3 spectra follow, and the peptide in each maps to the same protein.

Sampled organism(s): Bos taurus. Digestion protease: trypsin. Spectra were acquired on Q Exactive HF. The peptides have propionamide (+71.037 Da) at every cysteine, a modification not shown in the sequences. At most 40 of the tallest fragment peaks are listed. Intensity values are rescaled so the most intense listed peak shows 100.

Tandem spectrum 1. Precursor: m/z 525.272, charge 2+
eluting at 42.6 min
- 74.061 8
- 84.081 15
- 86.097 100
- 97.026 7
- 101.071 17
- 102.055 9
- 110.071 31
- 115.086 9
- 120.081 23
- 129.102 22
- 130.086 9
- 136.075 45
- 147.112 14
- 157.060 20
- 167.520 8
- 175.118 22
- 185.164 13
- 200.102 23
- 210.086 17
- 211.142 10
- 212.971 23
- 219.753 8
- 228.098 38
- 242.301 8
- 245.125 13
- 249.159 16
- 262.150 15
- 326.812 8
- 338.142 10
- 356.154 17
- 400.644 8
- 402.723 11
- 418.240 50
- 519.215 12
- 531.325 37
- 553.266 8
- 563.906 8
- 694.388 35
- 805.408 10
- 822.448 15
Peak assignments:
175.118 → y1+ +R
262.150 → y2+ +S
418.240 → y4+ +GV
531.325 → y5+ +L
694.388 → y6+ +Y
822.448 → y7+ +Q
157.060 → b1+ +[Formyl]-Q
228.098 → b2+ +A
356.154 → b3+ +Q
519.215 → b4+ +Y
245.125 → y2-NH3+
805.408 → y7-NH3+
402.723 → y7-H2O++
210.086 → b2-H2O+
338.142 → b3-H2O+
200.102 → a2+
86.097 → immonium L/I
101.071 → immonium Q
136.075 → immonium Y
Best match: [Formyl]-QAQYLGVSR 90%

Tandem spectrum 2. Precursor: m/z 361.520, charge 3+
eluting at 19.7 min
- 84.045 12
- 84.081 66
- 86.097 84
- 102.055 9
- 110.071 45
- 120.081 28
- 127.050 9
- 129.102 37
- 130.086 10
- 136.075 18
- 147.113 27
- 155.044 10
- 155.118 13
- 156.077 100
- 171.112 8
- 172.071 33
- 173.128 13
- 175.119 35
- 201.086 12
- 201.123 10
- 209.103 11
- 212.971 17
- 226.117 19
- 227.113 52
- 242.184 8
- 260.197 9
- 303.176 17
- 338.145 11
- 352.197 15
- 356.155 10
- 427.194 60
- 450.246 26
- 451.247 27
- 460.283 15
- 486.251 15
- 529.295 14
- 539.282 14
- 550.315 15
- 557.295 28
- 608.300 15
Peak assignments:
156.077 → y1+ +H
227.113 → y2+ +A
356.155 → y3+ +E
427.194 → y4+ +A
242.184 → b2+ +KL
486.251 → b4+ +DE
557.295 → b5+ +A
209.103 → y2-H2O+
338.145 → y3-H2O+
539.282 → b5-H2O+
529.295 → a5+
171.112 → internal AV
201.086 → internal EA
84.045 → immonium E-H2O
84.081 → immonium K-NH3
86.097 → immonium L/I
102.055 → immonium E
110.071 → immonium H
Best match: KLDEAVAEAH 99%

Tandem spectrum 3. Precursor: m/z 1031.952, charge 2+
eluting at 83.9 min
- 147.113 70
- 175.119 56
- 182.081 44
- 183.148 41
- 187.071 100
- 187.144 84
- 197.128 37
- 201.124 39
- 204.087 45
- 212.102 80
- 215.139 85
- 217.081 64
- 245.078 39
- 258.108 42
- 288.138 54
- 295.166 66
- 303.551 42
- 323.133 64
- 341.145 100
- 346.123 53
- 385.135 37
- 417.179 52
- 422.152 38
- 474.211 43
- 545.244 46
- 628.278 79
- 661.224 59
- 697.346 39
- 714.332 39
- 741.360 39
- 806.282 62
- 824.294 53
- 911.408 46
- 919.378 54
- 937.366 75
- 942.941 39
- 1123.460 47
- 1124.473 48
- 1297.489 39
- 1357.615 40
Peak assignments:
182.081 → y1+ +Y
295.166 → y2+ +L
187.071 → b2+ +GE
661.224 → b6+
824.294 → b7+ +Y
937.366 → b8+ +L
1123.460 → b9+ +W
1297.489 → b10+ +C
385.135 → b4-H2O+
806.282 → b7-H2O+
919.378 → b8-H2O+
346.123 → internal ETD
417.179 → internal CIE
422.152 → internal EEY
1124.473 → b9+ M+1
Best match: GETDEEYLWCIEQTLY 99%

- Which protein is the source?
  Adenosylhomocysteinase (AHCY, Q3MHL4).

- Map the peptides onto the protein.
  GETDEEYLWCIEQTLY (104-119), KLDEAVAEAH (389-398), QAQYLGVSR (413-421).

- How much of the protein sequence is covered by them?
  The peptides cover 35 of the 432 residues, i.e. 8%.